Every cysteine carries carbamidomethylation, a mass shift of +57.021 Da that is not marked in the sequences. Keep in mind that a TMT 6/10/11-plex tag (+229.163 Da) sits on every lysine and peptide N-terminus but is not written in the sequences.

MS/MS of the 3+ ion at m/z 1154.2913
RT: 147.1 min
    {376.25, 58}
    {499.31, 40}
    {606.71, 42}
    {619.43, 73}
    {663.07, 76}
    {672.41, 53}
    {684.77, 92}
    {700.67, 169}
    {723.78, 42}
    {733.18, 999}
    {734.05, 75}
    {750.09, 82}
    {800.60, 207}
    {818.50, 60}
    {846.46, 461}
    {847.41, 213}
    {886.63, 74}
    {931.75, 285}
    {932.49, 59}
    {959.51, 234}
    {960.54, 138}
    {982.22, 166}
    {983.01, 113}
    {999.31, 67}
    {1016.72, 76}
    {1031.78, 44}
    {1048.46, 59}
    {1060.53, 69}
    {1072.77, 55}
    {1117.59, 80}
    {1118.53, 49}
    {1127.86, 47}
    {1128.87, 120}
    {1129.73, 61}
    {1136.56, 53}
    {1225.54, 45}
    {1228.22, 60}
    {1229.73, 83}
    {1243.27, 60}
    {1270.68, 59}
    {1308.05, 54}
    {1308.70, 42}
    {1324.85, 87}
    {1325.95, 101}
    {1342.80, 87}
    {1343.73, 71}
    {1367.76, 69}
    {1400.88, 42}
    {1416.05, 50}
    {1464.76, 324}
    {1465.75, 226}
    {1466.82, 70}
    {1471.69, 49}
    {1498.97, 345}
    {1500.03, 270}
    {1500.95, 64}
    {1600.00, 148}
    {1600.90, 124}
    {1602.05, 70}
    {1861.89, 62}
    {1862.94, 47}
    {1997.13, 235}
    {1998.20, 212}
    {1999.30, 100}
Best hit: LLTDTLELTLGVTPEGNPPPTLLPSQETER
How sure: 99%
Elemental formula: C150[13C]4H255N36[15N]O52; Cleavages seen: 14 of 29; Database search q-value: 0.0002; Protein match: Chaperone Ric-8A (RIC8A, Q9NPQ8); Protein's organism: Homo sapiens; Precursor neutral mass: 3459.852 Da; Residues whose order the peaks leave open: L1-D4, T5-L6, E7-L8, P14-E15, G16-N17, P20-L22, P24-R30
Peak labels:
672.41 b4
684.77 y12²⁺
700.67 b11²⁺
733.18 y13²⁺
750.09 b12²⁺
800.60 b13²⁺
818.50 y15²⁺
846.46 y7
847.41 y7 M+1
886.63 b6
931.75 y17²⁺
959.51 y8
960.54 y8 M+1
982.22 y18²⁺
999.31 b17²⁺
1031.78 y19²⁺
1060.53 y20²⁺
1128.87 b8
1129.73 b8 M+1
1229.73 b9
1270.68 y11
1324.85 b10-H2O
1342.80 b10
1343.73 b10 M+1
1367.76 y12
1464.76 y13
1465.75 y13 M+1
1498.97 b12
1500.03 b12 M+1
1600.00 b13
1600.90 b13 M+1
1861.89 y17
1862.94 y17 M+1
1997.13 b17
1998.20 b17 M+1

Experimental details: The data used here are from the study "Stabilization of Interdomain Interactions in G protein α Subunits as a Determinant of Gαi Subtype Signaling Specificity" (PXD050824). Taxon: Homo sapiens. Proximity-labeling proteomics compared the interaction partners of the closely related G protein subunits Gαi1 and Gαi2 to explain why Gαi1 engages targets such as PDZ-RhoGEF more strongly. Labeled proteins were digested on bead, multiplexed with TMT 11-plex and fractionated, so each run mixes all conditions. On-bead tryptic digestion of proximity-labeled proteins, TMT 11-plex labeling, high-pH reversed-phase fractionation into eight fractions; nanoLC C18 50 cm, Orbitrap Fusion with multinotch SPS-MS3 quantitation. The sample was digested using trypsin. Mass spectrometer: Orbitrap Fusion. Fragmentation method: CID. Expect fragment mass errors of up to 0.5 m/z.